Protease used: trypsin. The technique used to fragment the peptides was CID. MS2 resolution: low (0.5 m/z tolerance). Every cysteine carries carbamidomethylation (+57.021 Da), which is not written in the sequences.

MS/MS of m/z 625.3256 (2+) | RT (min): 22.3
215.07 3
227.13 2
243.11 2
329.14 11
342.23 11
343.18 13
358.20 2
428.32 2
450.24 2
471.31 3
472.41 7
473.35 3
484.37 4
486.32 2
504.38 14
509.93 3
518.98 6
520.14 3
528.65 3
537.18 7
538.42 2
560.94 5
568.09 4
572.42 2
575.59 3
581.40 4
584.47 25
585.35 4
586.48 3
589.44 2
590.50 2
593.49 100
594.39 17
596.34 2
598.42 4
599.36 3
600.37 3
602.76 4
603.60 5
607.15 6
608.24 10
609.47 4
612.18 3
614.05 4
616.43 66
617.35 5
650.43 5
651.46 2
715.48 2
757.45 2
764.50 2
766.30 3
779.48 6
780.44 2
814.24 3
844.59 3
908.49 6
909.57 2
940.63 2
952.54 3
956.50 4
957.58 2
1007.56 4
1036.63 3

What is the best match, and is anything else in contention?
1) EIVEEISRM(ox)K | near certain, 99%

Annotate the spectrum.
y3 (450.24), y5 (650.43), y6 (779.48), y7 (908.49), y8 (1007.56), y8 2+ (504.38), b2 (243.11), b3 (342.23), b4 (471.31), b5 (600.37), b8 (956.50), parent-H2O 2+ (616.43), y5 13C (651.46), y6 13C (780.44), y7 13C (909.57), b8 13C (957.58)